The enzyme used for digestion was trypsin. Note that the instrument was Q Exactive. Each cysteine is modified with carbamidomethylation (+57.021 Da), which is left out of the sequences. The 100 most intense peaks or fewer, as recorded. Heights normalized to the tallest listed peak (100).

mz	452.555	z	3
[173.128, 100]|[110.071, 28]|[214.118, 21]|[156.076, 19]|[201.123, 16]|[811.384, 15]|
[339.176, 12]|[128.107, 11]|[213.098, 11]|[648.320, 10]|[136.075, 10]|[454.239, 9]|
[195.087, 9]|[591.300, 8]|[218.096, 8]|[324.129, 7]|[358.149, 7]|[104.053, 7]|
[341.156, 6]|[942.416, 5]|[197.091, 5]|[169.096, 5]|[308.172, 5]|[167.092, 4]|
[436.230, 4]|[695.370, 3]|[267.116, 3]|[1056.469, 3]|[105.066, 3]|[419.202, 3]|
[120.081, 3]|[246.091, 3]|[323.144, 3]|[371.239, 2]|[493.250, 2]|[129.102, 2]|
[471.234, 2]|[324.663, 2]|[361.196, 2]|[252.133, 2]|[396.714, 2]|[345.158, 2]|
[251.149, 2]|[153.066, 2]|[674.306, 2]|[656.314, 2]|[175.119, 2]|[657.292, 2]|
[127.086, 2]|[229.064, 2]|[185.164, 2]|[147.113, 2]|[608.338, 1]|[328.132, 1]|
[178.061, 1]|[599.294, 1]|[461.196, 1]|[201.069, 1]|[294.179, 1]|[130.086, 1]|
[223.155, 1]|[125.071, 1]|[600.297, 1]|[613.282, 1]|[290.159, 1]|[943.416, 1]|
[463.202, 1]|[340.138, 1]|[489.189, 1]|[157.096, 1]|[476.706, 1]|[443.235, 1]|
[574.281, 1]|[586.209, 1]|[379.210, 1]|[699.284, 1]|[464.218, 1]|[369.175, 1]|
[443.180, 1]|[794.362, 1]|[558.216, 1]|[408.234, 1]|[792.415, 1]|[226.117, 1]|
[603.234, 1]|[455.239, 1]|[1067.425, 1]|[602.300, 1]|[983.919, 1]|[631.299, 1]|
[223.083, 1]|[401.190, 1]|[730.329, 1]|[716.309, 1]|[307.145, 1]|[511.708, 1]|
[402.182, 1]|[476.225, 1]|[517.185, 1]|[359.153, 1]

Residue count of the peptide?
Length: 12 residues.

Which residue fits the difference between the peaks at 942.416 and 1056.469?
A residue mass of 114.043, that of asparagine (N), matches the observed gap of 114.053.

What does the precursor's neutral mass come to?
First m/z − 1.00728, then × 3: 1354.643 Da.

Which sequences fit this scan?
SIVNMYGHLQGH
Assignment confidence: firm, 99%
Competing matches: none in contention

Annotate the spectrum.
y1 (156.076); y2 (213.098); y3 (341.156); y4 (454.239); y5 (591.300); y6 (648.320); y6²⁺ (324.663); y7 (811.384); y8 (942.416); y9 (1056.469); b2 (201.123); y2-H2O (195.087); y3-H2O (323.144); y3-NH3 (324.129); y4-H2O (436.230); y6-NH3 (631.299); y7-NH3 (794.362); y8-NH3²⁺ (463.202); a2 (173.128); internal VN (214.118); internal NM-CO (218.096); internal HL-CO (223.155); internal NM (246.091); internal HL (251.149); internal GHL (308.172); internal VNM (345.158); internal YGH (358.149); internal HLQ (379.210); internal YGHL (471.234); internal MYGH (489.189); M immonium (104.053); H immonium (110.071); Y immonium (136.075); internal YGH isotope (359.153); y4 isotope (455.239); y8 isotope (943.416)

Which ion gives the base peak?
Ion a2 is the peak at m/z 173.128: the first 2 residues (SI), charge 1+, minus CO.

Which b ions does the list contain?
b2.